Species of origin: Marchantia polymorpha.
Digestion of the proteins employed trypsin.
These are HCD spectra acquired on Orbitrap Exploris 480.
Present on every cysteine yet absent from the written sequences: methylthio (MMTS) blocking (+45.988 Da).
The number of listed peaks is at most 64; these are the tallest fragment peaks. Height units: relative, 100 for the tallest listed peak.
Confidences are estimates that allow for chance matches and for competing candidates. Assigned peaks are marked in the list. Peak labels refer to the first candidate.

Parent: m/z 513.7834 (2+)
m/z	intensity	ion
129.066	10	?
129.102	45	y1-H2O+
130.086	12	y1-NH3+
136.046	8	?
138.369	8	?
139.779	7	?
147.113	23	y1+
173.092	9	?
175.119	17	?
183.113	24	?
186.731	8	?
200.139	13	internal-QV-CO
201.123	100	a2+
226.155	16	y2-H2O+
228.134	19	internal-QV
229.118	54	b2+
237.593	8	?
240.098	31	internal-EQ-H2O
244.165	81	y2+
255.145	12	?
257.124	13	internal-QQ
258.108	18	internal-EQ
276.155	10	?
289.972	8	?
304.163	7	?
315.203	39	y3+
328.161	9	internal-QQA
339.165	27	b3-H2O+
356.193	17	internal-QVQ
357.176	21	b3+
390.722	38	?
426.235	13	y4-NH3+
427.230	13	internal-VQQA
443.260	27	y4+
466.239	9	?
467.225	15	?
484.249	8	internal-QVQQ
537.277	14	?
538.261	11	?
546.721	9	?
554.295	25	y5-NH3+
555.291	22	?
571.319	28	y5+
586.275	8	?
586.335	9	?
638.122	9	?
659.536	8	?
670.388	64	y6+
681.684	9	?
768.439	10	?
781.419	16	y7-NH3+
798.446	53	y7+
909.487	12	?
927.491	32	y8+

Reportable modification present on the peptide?
Modifications to report: none.

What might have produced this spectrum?
1) VEQVQQAPK | 99%

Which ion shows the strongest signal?
The peak at m/z 201.123 belongs to a2+, i.e. the first 2 residues (VE), charge 1+, minus CO.